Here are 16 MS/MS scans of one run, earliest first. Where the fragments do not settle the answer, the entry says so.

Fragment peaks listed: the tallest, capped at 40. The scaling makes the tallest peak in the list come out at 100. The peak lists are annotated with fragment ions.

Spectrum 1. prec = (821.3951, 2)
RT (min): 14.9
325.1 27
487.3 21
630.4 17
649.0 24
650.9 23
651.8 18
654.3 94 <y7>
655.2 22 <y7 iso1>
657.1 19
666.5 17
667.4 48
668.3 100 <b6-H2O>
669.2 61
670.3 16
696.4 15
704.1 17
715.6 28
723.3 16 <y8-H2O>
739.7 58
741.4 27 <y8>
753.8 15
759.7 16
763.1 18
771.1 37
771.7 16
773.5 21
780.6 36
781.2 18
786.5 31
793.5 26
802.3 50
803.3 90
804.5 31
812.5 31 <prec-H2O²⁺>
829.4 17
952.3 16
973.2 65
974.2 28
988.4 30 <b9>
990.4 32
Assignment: AEQQQTQSSPPAGANK
Probability: 30%
Alternative assignments: none of these [70%]

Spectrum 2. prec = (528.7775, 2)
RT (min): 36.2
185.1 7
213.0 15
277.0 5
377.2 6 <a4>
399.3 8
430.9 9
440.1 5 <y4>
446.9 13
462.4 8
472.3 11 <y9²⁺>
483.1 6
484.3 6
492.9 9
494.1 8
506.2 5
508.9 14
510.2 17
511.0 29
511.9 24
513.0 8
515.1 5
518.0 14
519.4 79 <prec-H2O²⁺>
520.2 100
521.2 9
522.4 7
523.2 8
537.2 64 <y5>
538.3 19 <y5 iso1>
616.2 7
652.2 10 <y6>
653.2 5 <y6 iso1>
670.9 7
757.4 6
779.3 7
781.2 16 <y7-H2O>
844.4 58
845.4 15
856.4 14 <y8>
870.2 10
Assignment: ISGFDPPPAR
Probability: 85%
Alternative assignments: none of these [15%]

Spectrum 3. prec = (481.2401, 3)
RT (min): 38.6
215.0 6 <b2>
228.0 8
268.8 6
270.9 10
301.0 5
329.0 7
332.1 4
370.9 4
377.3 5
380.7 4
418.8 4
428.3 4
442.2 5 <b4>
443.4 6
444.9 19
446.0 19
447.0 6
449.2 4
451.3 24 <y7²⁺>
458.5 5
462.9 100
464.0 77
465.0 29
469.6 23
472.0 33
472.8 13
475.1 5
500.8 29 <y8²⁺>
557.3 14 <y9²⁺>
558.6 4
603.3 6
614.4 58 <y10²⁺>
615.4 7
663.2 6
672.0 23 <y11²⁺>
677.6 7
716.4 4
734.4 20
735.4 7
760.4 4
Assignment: VDNLVFHPTEDR
Probability: 98%

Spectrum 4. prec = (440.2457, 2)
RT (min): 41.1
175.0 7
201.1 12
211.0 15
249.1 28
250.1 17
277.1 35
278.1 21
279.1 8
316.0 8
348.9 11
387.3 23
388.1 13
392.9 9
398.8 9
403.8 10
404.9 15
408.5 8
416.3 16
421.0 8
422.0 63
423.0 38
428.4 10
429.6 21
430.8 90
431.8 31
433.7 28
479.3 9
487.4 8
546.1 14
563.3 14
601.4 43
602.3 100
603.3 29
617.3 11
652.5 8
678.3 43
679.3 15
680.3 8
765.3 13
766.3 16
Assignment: no peptide assigned

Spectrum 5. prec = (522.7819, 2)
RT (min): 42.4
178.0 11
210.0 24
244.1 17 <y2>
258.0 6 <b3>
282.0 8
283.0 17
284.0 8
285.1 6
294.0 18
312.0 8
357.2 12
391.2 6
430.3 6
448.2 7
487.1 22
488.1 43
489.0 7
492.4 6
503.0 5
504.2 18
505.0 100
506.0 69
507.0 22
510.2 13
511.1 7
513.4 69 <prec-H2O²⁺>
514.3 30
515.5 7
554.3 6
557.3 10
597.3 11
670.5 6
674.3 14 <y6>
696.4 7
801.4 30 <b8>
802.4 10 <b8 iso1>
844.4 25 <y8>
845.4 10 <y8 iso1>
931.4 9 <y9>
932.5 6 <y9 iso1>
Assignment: ISGLDLSDPK
Probability: 75%
Alternative assignments: none of these [25%]

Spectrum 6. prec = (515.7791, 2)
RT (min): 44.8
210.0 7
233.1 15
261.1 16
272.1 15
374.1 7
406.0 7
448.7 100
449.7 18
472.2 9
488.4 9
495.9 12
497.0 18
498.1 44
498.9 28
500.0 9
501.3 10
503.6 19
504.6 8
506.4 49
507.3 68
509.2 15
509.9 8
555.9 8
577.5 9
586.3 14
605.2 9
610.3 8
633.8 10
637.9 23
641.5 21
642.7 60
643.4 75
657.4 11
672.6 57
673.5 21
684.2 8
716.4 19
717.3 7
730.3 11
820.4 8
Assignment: unidentified

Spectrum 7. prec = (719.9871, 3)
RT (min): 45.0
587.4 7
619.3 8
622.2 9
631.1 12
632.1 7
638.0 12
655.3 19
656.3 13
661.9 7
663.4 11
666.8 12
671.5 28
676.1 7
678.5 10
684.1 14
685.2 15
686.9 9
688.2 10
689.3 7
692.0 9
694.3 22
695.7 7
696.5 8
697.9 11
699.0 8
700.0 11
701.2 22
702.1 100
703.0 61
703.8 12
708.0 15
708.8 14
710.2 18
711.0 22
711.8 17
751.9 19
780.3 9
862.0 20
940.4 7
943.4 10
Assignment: unassigned

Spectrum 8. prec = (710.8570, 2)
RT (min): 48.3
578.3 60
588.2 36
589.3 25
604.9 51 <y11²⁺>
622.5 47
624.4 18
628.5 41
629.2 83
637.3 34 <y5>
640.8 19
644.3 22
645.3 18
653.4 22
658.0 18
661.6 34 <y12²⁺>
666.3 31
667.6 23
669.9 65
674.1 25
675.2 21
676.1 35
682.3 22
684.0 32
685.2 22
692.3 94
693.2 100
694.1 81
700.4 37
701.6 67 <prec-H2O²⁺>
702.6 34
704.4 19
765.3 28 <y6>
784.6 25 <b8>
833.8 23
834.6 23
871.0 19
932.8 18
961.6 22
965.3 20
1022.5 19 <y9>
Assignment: VLGEGSLQGEEFR
Probability: 65%
Alternative assignments: none of these [35%]

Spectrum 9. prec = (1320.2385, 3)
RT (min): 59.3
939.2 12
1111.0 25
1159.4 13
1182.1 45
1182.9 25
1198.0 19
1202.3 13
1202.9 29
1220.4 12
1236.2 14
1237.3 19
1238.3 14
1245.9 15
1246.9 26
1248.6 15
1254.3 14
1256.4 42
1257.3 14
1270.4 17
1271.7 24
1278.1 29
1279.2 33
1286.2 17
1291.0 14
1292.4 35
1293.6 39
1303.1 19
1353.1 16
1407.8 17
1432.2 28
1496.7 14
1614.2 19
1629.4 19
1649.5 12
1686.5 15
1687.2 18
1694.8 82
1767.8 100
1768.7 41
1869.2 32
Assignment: no confident match

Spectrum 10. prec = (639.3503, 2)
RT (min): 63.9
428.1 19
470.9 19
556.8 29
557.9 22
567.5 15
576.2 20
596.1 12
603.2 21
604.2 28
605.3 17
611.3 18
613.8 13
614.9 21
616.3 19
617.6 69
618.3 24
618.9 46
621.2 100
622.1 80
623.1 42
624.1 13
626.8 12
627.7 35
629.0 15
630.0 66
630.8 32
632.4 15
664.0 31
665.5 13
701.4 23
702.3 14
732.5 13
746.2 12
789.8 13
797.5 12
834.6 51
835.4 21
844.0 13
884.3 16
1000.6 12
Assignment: no confident match

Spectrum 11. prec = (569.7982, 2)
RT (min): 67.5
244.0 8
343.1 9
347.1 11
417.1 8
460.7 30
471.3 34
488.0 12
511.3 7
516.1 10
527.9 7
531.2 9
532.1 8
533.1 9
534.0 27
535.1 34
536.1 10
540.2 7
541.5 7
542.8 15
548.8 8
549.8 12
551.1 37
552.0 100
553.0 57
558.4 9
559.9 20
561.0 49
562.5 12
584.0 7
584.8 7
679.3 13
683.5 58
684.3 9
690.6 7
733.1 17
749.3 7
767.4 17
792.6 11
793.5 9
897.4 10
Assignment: not identified

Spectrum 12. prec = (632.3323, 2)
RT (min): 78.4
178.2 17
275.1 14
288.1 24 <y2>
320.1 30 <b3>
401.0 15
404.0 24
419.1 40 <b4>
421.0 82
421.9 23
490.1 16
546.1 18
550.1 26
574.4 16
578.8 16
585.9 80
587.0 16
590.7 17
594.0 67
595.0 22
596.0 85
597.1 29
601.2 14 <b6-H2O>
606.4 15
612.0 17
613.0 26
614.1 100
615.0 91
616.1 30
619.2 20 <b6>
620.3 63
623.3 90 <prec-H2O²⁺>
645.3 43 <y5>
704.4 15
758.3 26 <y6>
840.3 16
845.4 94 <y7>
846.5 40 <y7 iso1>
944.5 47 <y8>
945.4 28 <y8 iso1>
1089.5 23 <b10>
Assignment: DGFVSLDELIR
Probability: 99%

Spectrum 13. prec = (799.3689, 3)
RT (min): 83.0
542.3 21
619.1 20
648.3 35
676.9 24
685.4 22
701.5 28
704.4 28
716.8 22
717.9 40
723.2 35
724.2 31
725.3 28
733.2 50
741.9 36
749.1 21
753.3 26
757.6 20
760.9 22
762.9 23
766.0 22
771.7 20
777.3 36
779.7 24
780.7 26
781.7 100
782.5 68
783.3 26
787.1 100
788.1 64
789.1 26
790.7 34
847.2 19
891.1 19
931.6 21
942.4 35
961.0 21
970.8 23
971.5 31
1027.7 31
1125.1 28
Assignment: unassigned

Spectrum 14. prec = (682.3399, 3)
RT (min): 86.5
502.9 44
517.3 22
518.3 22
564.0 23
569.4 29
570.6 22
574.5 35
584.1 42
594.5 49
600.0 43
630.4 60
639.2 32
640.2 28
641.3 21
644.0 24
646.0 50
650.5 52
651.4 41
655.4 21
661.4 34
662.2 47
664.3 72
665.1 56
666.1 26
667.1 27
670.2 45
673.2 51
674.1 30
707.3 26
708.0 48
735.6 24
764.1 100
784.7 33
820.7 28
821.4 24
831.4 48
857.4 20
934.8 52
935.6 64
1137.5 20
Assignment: unassigned

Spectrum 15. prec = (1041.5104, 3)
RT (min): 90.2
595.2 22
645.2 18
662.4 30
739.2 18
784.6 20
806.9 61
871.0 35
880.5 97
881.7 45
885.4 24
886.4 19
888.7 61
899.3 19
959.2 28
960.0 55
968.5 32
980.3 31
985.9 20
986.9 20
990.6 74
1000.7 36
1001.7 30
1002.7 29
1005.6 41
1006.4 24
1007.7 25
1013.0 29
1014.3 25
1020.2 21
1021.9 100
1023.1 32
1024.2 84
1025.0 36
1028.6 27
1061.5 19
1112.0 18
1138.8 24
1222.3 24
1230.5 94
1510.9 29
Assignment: no reliable match

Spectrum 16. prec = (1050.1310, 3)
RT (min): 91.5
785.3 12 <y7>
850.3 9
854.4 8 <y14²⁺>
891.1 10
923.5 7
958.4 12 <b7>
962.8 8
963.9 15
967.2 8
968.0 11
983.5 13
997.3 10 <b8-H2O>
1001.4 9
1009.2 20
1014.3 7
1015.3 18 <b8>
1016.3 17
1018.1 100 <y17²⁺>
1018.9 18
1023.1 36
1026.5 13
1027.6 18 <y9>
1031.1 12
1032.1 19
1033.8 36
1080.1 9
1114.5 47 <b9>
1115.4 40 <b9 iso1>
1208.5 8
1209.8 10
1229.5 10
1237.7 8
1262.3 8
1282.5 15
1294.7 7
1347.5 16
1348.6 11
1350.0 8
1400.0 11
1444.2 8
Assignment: MIEWDPWGVPDDYEC(cam)EVIEDDTPIPK
Probability: 90%

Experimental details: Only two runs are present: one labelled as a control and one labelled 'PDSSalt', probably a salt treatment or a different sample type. Protease used: trypsin. Fragmentation = CID. Low-resolution MS/MS; allow 0.5 m/z on fragment masses.